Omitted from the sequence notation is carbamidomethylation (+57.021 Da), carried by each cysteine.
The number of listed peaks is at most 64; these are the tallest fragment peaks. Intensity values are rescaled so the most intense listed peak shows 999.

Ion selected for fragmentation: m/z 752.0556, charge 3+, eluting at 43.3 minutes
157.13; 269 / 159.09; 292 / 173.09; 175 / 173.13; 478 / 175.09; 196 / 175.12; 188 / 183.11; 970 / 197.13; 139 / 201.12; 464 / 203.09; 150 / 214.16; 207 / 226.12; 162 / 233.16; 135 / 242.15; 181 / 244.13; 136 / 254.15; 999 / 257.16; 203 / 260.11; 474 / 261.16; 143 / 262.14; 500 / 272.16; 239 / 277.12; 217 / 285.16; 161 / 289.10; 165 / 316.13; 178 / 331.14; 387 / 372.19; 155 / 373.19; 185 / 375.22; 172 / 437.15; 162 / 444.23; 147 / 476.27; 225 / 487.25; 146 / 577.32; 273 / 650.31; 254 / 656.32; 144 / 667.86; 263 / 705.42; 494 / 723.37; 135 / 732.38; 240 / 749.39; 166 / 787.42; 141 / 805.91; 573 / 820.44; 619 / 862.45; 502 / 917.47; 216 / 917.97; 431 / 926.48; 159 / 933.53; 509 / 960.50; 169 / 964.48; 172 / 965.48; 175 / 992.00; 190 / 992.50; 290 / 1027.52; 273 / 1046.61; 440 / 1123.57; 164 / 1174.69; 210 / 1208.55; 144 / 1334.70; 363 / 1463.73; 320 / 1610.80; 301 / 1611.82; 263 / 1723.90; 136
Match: VTAMQLFECQLIDKTTLDK - 0.99
Modifications: only the fixed ones
Calculated monoisotopic mass: 2253.1385 Da
Error: +2.9 ppm
Intensity explained: 79%
Order not fixed by the main ion series: V1-T2, C9-Q10, D18-K19
Fragment ions:
173.09,int. TA
173.13,a2
175.09,int. AM-CO
183.11,b2-H2O
201.12,b2
203.09,int. AM
214.16,int. QL-CO
233.16,int. LF-CO
242.15,int. QL
244.13,y2-H2O
254.15,b3-H2O
260.11,int. MQ
261.16,int. LF
262.14,y2
272.16,b3
277.12,int. FE
289.10,int. CQ
331.14,int. AMQ
373.19,int. MQL
375.22,y3
437.15,int. FEC
444.23,int. AMQL
476.27,y4
577.32,y5
667.86,y11++
705.42,y6
723.37,y12-H2O++
732.38,y12++
805.91,y13++
820.44,y7
862.45,y14++
917.47,y15-H2O++
917.97,y15-NH3++
926.48,y15++
933.53,y8
992.00,y16++
992.50,y16++ iso1
1027.52,y17++
1046.61,y9
1208.55,b10
1334.70,y11
1463.73,y12
1610.80,y13
1723.90,y14

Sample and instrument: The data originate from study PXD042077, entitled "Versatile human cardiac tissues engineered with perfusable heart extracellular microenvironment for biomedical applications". The biological source of the sample is Sus scrofa domesticus. Digestion protease: trypsin. Precursors were fragmented using HCD; instrument: Q Exactive HF.